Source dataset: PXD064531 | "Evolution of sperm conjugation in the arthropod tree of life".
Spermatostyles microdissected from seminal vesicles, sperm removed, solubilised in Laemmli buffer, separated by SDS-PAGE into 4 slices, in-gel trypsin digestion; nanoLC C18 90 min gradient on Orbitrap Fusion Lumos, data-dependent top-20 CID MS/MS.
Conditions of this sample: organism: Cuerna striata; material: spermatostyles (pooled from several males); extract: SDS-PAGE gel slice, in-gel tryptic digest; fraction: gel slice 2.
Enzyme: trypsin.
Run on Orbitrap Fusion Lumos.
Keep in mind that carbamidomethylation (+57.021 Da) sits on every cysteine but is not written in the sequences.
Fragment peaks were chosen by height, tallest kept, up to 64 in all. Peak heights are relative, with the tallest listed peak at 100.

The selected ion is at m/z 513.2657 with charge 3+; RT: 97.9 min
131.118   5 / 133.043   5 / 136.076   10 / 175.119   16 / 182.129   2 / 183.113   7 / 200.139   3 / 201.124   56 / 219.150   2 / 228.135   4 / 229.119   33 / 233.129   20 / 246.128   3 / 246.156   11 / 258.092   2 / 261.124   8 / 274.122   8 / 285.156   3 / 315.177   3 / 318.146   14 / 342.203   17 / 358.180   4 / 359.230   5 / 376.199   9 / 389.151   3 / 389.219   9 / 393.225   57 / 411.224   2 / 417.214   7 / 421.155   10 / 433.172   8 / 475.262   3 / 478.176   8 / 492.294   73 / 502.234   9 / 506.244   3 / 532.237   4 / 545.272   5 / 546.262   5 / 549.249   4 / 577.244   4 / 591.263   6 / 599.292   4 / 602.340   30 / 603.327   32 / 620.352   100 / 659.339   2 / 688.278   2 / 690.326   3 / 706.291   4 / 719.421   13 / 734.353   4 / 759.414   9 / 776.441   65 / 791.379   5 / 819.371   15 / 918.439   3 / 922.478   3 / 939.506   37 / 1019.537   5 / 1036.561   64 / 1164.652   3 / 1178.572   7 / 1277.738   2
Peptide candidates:
1) DLLCPYGVQVFAR - very strong, 99%
Formula: C70H108N18O19S; Calculated monoisotopic mass: 1536.7759 Da; Mass error: -0.4 ppm; Share of listed intensity explained: 85%; Bonds covered: 11 of 12; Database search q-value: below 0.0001; Measured neutral mass: 1536.775 Da; Stretches of unproven order: D1-L2
Interpreted peaks: 175.119 [y1] | 246.156 [y2] | 393.225 [y3] | 492.294 [y4] | 620.352 [y5] | 719.421 [y6] | 776.441 [y7] | 939.506 [y8] | 1036.561 [y9] | 229.119 [b2] | 342.203 [b3] | 502.234 [b4] | 599.292 [b5] | 819.371 [b7] | 918.439 [b8] | 376.199 [y3-NH3] | 475.262 [y4-NH3] | 603.327 [y5-NH3] | 759.414 [y7-NH3] | 922.478 [y8-NH3] | 1019.537 [y9-NH3] | 201.124 [a2] | 791.379 [a7] | 200.139 [VQ-CO internal] | 228.135 [VQ internal] | 233.129 [PY-CO internal] | 246.128 [LC-CO internal] | 258.092 [CP internal] | 261.124 [PY internal] | 274.122 [LC internal] | 285.156 [GVQ internal] | 318.146 [PYG internal] | 417.214 [PYGV internal] | 421.155 [CPY internal] | 478.176 [CPYG internal] | 545.272 [PYGVQ internal] | 133.043 [Imm-C(cam)] | 136.076 [Imm-Y]